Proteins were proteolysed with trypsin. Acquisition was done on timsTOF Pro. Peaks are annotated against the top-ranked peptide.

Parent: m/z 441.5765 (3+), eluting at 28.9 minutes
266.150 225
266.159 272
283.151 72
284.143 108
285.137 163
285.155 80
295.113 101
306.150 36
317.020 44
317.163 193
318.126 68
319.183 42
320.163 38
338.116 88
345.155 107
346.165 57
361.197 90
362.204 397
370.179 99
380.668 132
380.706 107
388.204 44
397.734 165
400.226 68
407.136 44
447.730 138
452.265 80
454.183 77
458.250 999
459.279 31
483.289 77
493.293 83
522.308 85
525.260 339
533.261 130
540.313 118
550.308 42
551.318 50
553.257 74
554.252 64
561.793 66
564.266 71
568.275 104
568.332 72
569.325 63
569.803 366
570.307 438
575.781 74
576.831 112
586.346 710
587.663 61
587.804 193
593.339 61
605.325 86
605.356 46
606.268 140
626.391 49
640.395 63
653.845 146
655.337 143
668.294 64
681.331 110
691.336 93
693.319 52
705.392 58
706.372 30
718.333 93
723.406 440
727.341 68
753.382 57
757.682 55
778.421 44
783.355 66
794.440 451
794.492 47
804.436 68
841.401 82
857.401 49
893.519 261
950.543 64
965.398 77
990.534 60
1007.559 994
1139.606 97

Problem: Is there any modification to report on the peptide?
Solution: No, none.

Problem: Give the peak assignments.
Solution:
- y3, 458.250
- y9, 1007.559
- y4, 586.346
- y6, 794.440
- y5, 723.406
- y10 2+ 13C, 570.307
- y5 2+, 362.204
- y10 2+, 569.803
- y7, 893.519
- y2, 361.197
- y11 2+, 605.325
- internal GGVA, 285.155
- y8, 950.543
- y4-NH3, 569.325
- y9-NH3, 990.534
- y5-NH3, 706.372

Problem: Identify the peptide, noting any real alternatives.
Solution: LAMGGVAHKPWR
Estimated confidence: 0.99
Alternative assignments: none in contention